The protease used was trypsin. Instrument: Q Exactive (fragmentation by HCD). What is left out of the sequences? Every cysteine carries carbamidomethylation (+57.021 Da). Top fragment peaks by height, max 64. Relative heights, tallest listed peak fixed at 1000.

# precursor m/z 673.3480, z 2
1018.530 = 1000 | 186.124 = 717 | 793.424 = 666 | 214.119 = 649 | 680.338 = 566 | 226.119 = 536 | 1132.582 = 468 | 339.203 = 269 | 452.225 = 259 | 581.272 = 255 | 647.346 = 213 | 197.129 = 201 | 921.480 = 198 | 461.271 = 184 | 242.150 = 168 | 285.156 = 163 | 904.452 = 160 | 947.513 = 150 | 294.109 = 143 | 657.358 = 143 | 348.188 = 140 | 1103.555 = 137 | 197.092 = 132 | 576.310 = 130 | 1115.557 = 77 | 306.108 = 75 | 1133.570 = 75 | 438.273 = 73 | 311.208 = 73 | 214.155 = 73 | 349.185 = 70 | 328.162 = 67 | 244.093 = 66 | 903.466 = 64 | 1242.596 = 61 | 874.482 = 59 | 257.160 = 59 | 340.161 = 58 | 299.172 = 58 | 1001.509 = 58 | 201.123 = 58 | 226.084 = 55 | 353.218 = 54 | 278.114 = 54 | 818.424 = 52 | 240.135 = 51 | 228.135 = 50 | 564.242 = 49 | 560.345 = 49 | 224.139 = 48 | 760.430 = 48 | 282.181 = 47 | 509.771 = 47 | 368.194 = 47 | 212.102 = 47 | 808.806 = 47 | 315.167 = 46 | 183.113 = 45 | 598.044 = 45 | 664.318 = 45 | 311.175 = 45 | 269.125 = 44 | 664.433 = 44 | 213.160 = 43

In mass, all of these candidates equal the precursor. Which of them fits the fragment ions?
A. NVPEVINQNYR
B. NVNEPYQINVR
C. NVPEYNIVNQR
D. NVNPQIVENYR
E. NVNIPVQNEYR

Answer: D
Matching the b and y ions to the spectrum gives 4 for A, 5 for B, 3 for C, 10 for D and 6 for E.

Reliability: very high, 99%
Fragment ions: y3 452.225 | y4 581.272 | y5 680.338 | y6 793.424 | y7 921.480 | y8 1018.530 | y8²⁺ 509.771 | y9 1132.582 | b2 214.119 | b3 328.162 | y4-NH3 564.242 | y7-H2O 903.466 | y7-NH3 904.452 | y8-NH3 1001.509 | y9-NH3 1115.557 | b2-NH3 197.092 | a2 186.124 | int. NP 212.102 | int. IV 213.160 | int. QI-CO 214.155 | int. EN-H2O 226.084 | int. PQ 226.119 | int. QI 242.150 | int. EN 244.093 | int. NY 278.114 | int. PQI 339.203 | int. NPQ 340.161 | int. PQIV 438.273